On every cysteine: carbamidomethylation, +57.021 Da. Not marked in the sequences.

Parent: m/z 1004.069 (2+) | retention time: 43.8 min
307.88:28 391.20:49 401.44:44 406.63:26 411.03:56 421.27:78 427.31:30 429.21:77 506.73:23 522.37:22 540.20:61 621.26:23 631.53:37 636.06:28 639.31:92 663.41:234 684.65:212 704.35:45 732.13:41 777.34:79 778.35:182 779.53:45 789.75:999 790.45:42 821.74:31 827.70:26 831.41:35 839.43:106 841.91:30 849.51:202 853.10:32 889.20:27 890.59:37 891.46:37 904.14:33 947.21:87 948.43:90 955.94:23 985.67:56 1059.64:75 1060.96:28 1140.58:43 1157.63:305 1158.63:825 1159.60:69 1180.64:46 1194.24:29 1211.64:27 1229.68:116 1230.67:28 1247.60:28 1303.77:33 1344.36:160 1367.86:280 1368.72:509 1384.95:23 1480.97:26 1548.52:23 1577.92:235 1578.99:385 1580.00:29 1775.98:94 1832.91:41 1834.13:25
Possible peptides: {"ISEVPLPIPIGIN[Deamidated]GFGAVGR": "99%"}
Modified residues: deamidation on N13
Monoisotopic mass: 2006.1201 Da
Share of listed intensity explained: 70%
Protein's organism: Trypanosoma brucei
Observed mass: 2006.123 Da
Order not fixed by the main ion series: I1-S2, P5-L6, P7-I8, P9-I10, G14-V18
Peak labels: 663.41 -> y7, 778.35 -> y8, 891.46 -> y9, 948.43 -> y10, 1158.63 -> y12, 1368.72 -> y14, 684.65 -> y14^2, 1578.99 -> y16, 789.75 -> y16^2, 839.43 -> y17^2, 904.14 -> y18^2, 429.21 -> b4, 639.31 -> b6, 849.51 -> b8, 1059.64 -> b10, 1229.68 -> b12, 1775.98 -> b18, 1832.91 -> b19, 1140.58 -> y12-H2O, 621.26 -> b6-H2O, 831.41 -> b8-H2O, 1211.64 -> b12-H2O, 1577.92 -> a16, 779.53 -> y8 13C, 1159.60 -> y12 13C, 1230.67 -> b12 13C, 1580.00 -> y16 13C

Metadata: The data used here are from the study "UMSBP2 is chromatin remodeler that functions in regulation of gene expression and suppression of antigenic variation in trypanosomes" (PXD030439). The sample was prepared from Trypanosoma brucei. The study examines whether the Trypanosoma brucei zinc-finger protein UMSBP2 acts as a chromatin remodeler. Proteins binding UMSBP2 were captured from cell lysate on an affinity column carrying UMSBP2, eluted with high salt, separated by SDS-PAGE, and gel bands were identified by LC-MS/MS. Experimental condition: material: cell lysate; treatment: affinity pull-down with TbUMSBP2 bait; extract: high-salt eluate, SDS-PAGE gel band, tryptic digest. Proteolysis: trypsin. Fragment spectra were generated by CID and measured on LTQ Orbitrap. MS2 resolution: low (0.5 m/z tolerance).